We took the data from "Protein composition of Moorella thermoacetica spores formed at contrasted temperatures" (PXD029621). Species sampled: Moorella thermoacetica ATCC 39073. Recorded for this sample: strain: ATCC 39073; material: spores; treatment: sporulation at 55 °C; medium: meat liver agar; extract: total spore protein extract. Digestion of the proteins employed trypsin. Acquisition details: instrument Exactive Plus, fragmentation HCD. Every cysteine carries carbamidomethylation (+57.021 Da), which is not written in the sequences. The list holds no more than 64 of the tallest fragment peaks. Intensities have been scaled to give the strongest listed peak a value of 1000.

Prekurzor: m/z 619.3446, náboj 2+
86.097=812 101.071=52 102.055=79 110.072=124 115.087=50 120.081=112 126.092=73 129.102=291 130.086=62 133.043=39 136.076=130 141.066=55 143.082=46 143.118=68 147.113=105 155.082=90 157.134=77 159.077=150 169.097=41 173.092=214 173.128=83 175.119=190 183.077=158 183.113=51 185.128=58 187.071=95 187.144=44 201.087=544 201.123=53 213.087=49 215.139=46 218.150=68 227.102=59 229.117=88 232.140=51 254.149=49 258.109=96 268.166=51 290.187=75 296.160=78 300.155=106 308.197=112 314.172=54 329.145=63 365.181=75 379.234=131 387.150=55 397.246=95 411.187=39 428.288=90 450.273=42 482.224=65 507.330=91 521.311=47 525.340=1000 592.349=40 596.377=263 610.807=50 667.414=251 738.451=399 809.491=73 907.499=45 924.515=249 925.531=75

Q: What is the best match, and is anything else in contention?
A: EALDAAAAPPIAK [99%]

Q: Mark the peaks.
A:
147.11 y(1)
218.15 y(2)
428.29 y(4)
525.34 y(5)
596.38 y(6)
667.41 y(7)
738.45 y(8)
809.49 y(9)
924.52 y(10)
201.09 b(2)
314.17 b(3)
129.10 y(1)-H2O
130.09 y(1)-NH3
201.12 y(2)-NH3
183.08 b(2)-H2O
296.16 b(3)-H2O
411.19 b(4)-H2O
482.22 b(5)-H2O
102.06 a(1)
173.09 a(2)
115.09 internal AA-CO
143.08 internal AA
157.13 internal AL-CO
159.08 internal DA-CO
169.10 internal AP
185.13 internal AL
187.07 internal DA
229.12 internal LD
258.11 internal DAA
300.16 internal ALD
308.20 internal PPI
329.15 internal DAAA
379.23 internal APPI
86.10 imm. L/I

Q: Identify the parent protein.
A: Corrinoid/iron-sulfur protein large subunit (acsC, Q07340), residues 51 to 63; it is shared, with other genes numbering 1.

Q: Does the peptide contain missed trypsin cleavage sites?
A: None present.